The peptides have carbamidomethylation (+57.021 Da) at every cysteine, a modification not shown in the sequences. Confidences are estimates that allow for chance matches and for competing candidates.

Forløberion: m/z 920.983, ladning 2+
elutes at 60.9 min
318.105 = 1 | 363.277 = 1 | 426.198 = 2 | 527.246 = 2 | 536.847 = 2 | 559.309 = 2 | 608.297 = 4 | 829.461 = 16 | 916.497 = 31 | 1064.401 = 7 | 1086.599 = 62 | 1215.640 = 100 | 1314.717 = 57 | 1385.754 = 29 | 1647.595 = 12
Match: TPEQAVEGLSGLWQGIR
P(correct): 0.90
Other contenders: none in contention
Mods: none | Molecular formula: C81H129N23O26 | Calculated mass: 1839.9479 Da | Matched intensity: 92% | Bond coverage: 6 of 16 | Measured neutral mass: 1839.951 Da
Fragment matches: y7+ = 829.461, y8+ = 916.497, y10+ = 1086.599, y11+ = 1215.640, y12+ = 1314.717, y13+ = 1385.754, b5+ = 527.246, b6-H2O+ = 608.297, internal-PEQA = 426.198

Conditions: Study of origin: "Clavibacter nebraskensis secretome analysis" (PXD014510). Sample origin: Clavibacter nebraskensis NCPPB 2581. Proteins were proteolysed with trypsin. Data acquired on Q Exactive.